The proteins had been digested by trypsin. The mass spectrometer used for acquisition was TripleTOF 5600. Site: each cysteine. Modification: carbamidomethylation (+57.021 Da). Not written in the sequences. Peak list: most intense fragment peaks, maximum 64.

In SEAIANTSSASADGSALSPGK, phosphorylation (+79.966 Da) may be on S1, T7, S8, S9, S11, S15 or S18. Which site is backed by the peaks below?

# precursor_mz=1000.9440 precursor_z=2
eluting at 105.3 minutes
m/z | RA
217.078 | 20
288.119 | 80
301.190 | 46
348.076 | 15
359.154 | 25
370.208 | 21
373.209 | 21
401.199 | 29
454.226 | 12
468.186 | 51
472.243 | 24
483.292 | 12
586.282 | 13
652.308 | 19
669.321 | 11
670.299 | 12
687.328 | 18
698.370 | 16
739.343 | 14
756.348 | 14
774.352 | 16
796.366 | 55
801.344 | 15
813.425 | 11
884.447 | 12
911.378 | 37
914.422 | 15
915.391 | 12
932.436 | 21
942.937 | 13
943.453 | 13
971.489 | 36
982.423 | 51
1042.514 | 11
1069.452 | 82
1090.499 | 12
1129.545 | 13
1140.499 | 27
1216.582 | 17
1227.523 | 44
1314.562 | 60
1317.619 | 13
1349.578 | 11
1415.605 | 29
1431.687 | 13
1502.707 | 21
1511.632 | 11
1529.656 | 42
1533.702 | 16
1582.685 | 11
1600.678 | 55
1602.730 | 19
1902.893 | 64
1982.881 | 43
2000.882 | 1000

y4+ at 468.186, y6+ at 652.308 and b17+ at 1533.702 can be matched with the modification on S18, but not with it on S15. Fits S18, not S11: y4+ at 468.186, y8+ at 796.366 and y10+ at 982.423. Placement on S18 fits y4+ at 468.186, y8+ at 796.366 and y11+ at 1069.452; placement on S9 does not. S18 bears the modification, and the peptide is SEAIANTSSASADGSALS[+79.9663]PGK.

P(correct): 99%
Peaks accounted for: {"y3+ +PGK": 301.190, "y4+ +S[+79.9663]": 468.186, "y6+ +AL": 652.308, "y7+ +S": 739.343, "y8+ +G": 796.366, "y9+ +D": 911.378, "y10+ +A": 982.423, "y11+ +S": 1069.452, "y12+ +A": 1140.499, "y13+ +S": 1227.523, "y14+ +S": 1314.562, "y15+ +T": 1415.605, "y16+ +N": 1529.656, "y17+ +A": 1600.678, "b2+ +SE": 217.078, "b3+ +A": 288.119, "b4+ +I": 401.199, "b5+ +A": 472.243, "b6+ +N": 586.282, "b7+ +T": 687.328, "b8+ +S": 774.352, "b10+ +SA": 932.436, "b12+ +SA": 1090.499, "b15+ +DGS": 1349.578, "b17+ +AL": 1533.702, "y4-H3PO4+": 370.208, "y5-H3PO4+": 483.292, "y8-H3PO4+": 698.370, "y9-H3PO4+": 813.425, "y10-H3PO4+": 884.447, "y11-H3PO4+": 971.489, "y12-H3PO4+": 1042.514, "y13-H3PO4+": 1129.545, "y14-H3PO4+": 1216.582, "y15-H3PO4+": 1317.619, "y16-H3PO4+": 1431.687, "y16-H2O+": 1511.632, "y17-H3PO4+": 1502.707, "y17-H2O+": 1582.685, "b5-H2O+": 454.226, "b7-H2O+": 669.321, "b7-NH3+": 670.299, "b8-H2O+": 756.348, "b10-H2O+": 914.422, "b10-NH3+": 915.391, "b18-H3PO4+": 1602.730, "a4+": 373.209, "p+": 2000.882}